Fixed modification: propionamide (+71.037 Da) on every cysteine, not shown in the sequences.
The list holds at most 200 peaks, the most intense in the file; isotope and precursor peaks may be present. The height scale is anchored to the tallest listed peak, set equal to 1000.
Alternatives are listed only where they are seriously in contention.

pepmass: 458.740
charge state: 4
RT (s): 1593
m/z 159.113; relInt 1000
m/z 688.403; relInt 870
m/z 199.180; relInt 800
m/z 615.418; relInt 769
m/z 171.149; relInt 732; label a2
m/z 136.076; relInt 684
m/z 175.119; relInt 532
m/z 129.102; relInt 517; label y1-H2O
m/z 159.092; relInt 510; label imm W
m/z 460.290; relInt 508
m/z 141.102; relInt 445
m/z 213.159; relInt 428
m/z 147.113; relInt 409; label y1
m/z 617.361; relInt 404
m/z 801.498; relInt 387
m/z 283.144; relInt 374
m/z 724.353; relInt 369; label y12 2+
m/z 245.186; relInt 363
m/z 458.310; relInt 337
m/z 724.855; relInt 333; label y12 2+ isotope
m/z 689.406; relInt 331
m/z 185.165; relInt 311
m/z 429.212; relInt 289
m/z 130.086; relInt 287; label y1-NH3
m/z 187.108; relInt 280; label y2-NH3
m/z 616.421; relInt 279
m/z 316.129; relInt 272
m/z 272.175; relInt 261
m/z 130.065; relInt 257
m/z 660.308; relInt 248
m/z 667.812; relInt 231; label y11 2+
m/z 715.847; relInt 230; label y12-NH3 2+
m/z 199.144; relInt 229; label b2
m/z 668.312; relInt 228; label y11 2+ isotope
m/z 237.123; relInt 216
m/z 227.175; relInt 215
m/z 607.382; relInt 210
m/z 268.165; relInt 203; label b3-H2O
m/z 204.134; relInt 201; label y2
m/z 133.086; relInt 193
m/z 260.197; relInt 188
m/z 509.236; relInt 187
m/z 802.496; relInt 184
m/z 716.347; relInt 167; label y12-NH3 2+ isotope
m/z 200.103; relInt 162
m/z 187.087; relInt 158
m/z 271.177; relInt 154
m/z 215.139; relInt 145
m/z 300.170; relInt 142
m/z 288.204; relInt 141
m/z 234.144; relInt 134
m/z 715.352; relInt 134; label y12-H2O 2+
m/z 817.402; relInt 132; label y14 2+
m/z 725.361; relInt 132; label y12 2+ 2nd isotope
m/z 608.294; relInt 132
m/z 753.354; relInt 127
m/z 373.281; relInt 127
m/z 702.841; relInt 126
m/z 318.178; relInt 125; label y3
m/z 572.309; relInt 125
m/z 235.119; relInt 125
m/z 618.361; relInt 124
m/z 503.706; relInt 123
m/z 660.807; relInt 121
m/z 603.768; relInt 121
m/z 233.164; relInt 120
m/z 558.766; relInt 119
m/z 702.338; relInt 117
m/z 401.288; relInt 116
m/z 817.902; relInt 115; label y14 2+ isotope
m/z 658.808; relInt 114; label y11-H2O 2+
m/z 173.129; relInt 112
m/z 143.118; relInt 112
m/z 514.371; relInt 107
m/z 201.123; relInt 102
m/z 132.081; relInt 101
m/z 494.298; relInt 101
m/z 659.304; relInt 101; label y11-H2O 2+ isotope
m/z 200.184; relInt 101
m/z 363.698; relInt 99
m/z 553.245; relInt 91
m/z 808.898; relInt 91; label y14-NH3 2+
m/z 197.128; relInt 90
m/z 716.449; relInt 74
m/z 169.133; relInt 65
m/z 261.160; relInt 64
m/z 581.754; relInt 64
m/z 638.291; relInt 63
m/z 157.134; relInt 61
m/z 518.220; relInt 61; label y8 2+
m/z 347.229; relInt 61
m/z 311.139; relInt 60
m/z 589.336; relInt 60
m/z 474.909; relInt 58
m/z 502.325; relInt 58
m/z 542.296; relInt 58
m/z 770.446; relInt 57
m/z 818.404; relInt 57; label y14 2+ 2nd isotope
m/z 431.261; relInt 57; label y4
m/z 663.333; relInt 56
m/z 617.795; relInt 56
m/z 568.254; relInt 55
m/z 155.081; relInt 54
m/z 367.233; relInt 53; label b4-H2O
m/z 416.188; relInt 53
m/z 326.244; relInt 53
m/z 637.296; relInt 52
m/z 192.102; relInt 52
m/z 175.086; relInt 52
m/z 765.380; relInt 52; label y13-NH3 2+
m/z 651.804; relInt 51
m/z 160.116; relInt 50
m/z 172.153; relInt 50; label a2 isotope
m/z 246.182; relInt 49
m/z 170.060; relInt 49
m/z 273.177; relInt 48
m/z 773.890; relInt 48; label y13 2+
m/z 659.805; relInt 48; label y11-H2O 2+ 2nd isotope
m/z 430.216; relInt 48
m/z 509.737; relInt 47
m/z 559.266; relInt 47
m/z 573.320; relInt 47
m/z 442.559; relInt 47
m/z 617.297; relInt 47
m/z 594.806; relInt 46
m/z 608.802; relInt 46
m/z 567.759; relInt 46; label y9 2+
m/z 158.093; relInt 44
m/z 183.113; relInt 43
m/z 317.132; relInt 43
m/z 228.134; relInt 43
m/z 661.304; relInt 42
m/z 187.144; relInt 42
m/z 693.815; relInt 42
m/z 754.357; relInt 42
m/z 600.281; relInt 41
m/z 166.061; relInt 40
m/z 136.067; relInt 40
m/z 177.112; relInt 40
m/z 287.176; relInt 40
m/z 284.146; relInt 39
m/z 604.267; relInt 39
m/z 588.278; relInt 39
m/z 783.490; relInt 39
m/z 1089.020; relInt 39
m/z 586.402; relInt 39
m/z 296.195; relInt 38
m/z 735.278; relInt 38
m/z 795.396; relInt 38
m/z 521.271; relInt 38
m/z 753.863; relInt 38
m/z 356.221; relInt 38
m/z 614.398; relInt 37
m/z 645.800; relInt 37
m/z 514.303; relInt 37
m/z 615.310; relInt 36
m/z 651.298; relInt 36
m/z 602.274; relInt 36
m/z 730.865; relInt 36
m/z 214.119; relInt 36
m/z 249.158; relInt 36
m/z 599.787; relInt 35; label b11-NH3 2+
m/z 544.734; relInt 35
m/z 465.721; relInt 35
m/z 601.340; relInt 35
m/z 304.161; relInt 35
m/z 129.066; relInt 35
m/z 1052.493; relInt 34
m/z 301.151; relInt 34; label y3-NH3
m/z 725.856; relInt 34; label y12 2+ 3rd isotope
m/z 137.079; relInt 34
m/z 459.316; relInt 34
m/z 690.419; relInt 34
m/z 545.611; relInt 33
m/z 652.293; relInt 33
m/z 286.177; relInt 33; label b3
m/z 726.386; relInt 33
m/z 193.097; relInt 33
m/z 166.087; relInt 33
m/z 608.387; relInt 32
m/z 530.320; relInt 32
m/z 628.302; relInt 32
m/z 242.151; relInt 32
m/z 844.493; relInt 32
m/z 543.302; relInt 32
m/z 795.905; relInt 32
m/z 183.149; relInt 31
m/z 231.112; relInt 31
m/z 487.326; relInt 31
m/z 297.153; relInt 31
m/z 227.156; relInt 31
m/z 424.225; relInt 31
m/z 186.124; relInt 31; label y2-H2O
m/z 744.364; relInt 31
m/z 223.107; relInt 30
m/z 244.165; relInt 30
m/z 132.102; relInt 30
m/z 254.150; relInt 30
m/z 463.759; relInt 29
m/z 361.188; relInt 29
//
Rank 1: VVSVLTVVHQDWLNGK with a calcium ion in place of two protons (+37.947 Da); the site is not settled (0.90)
Protein's organism: Homo sapiens
Measured neutral mass: 1830.931 Da

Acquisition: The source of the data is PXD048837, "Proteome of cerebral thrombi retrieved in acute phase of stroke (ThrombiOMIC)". Sample species: Homo sapiens. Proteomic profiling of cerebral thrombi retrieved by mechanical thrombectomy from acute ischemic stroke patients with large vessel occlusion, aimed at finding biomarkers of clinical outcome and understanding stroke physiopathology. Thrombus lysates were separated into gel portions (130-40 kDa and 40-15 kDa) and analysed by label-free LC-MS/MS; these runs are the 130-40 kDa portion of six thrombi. Sample details: material: cerebral thrombus; clinical group: acute ischemic stroke with large vessel occlusion; treatment: mechanical thrombectomy; extract: gel portion 130-40 kDa, in-gel tryptic digest. Proteins were subjected to digestion with trypsin. The measurements used Q Exactive as the mass spectrometer and HCD for fragmentation.